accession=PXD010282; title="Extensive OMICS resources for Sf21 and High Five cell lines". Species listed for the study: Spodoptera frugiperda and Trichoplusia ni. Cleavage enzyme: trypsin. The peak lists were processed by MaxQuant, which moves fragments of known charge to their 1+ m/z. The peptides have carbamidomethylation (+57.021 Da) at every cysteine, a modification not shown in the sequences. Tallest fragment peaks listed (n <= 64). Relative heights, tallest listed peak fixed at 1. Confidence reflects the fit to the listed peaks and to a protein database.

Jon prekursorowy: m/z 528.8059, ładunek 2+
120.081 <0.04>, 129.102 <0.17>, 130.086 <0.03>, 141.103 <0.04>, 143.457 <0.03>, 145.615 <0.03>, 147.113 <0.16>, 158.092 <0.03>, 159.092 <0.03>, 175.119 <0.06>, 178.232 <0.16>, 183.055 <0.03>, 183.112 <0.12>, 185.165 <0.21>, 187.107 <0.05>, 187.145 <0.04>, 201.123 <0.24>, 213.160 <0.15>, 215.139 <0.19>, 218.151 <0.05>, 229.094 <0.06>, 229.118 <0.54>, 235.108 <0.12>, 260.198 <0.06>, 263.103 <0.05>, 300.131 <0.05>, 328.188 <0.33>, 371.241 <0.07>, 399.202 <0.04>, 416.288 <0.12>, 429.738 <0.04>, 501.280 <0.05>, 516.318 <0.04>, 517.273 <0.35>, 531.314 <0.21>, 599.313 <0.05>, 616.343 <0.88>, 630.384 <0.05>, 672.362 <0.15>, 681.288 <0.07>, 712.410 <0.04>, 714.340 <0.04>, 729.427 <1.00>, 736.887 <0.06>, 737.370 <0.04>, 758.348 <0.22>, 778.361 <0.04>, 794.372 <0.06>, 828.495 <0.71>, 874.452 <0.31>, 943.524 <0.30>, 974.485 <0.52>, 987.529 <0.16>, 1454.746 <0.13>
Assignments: y1-18 = 129.102, y1-17 = 130.086, y1 = 147.113, internal VL-28 = 185.165, a2 = 201.123, internal VL = 213.160, y2 = 218.151, internal NN = 229.094, b2 = 229.118, internal NNA = 300.131, b3 = 328.188, internal VNNA = 399.202, y5 = 517.273, y6-17 = 599.313, y6 = 616.343, y7 = 729.427, y8 = 828.495, y9 = 943.524
Likeliest peptide: LDVLVNNAAK (99%)
Molecular formula: C46H81N13O15
Monoisotopic mass: 1055.5975 Da
Precursor error: -0.2 ppm
Share of listed intensity explained: 60%
Bond coverage: 7 of 9
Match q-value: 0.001